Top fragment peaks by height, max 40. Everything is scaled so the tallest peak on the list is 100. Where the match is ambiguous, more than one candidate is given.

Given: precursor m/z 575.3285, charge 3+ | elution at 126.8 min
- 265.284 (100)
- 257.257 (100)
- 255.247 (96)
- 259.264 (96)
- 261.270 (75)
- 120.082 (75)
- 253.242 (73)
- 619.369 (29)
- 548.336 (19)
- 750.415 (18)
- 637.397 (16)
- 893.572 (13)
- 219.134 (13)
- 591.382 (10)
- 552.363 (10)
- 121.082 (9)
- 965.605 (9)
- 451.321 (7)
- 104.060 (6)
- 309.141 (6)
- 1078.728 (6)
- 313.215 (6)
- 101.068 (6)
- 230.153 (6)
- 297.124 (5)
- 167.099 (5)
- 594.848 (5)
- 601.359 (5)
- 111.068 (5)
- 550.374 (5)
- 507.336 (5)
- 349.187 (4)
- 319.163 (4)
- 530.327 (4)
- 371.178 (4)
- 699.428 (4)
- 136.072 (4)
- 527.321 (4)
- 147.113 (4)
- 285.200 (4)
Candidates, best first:
1. [TMTpro]-AATAMQFFTK[TMTpro] - 99%
Modified residues: a TMTpro tag on the N-terminus and a TMTpro tag on K10
Chemical formula: C67[13C]14H128N14[15N]4O20S
Monoisotopic mass: 1722.9624 Da
Precursor mass error: +0.7 ppm
Explained intensity: 20%
Backbone bonds with an ion: 6 of 9
Taxon: Cricetulus griseus
Measured neutral mass: 1722.964 Da
Residues the ladder does not order: A1-T3, Q6-F7
Peak assignments: immonium F (120.082), y1 (451.321), b3-18 (530.327), b3 (548.336), y2 (552.363), b4-18 (601.359), b4 (619.369), y3 (699.428), b5 (750.415)

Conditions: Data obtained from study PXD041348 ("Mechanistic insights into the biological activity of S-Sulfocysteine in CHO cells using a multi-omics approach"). The sample comes from Cricetulus griseus. Experimental condition: run type: fraction series; strain: CHO-K1 GS; material: cells; extract: tryptic peptides, high pH reversed-phase fraction; fraction: fraction 4. Protein digestion was performed with trypsin. MS instrument: timsTOF Pro.